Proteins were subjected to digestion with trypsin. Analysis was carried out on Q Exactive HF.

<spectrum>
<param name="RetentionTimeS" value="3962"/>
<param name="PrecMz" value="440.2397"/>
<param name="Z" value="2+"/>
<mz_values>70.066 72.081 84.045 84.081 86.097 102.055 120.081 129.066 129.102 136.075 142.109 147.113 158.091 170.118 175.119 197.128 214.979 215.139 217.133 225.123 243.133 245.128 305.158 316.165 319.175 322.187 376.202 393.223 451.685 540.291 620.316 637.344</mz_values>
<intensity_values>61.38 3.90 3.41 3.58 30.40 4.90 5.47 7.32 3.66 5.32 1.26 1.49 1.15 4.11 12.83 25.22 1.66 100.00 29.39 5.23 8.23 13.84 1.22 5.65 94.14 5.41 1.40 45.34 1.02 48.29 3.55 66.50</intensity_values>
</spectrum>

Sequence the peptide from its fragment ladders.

The 2+ precursor ion, m/z 440.2397, has neutral mass 878.465 Da.

Starting from water plus a proton (19.018), the y series reads from the C-terminus:
y1 175.119: +156.101 = R
y2 322.187: +147.068 = F
y3 393.223: +71.036 = A
y4 540.291: +147.068 = F
y5 637.344: +97.053 = P
MH+ exceeds the last y ion by 242.13, corresponding to a gap (could be E + L/I, or K + N, in either order)

These steps get as far as [gap 242.13]PFAFR, leaving the gaps open.

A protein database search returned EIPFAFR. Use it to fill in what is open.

242.13: EI, 242.127 by calculation
The peptide's calculated mass is 878.465 Da.

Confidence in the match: very strong
Assigned peaks: 70.066 [imm(P)]; 84.045 [imm(E-H2O)]; 86.097 [imm(L/I)]; 102.055 [a1]; 120.081 [imm(F)]; 158.091 [y1-NH3]; 175.119 [y1]; 215.139 [a2]; 217.133 [internal PF-CO]; 225.123 [b2-H2O]; 243.133 [b2]; 245.128 [internal PF]; 305.158 [y2-NH3]; 316.165 [internal PFA]; 319.175 [y5^2]; 322.187 [y2]; 393.223 [y3]; 540.291 [y4]; 620.316 [y5-NH3]; 637.344 [y5]